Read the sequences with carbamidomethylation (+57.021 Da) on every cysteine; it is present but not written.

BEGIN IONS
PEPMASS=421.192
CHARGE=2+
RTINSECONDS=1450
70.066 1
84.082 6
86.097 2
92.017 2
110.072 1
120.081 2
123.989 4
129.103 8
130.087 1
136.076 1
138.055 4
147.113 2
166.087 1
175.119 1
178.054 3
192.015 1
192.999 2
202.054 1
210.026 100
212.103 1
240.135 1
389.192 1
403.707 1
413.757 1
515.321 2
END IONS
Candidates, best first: {"AM(ox)EAEKF": "uncertain"}
Precursor neutral mass: 840.369 Da
Fragment annotation:
  84.082 immonium K-NH3
  120.081 immonium F
  389.192 precursor-CH4SO²⁺
  166.087 y1

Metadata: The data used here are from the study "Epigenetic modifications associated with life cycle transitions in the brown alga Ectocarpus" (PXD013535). The sample material stems from Ectocarpus siliculosus. Sample details: strain: Ec32; material: histones from isolated nuclei; extract: acid-extracted histones, SDS-PAGE gel band, protease digest. The proteins underwent trypsin digestion. Instrument = Q Exactive HF-X; fragmentation = HCD.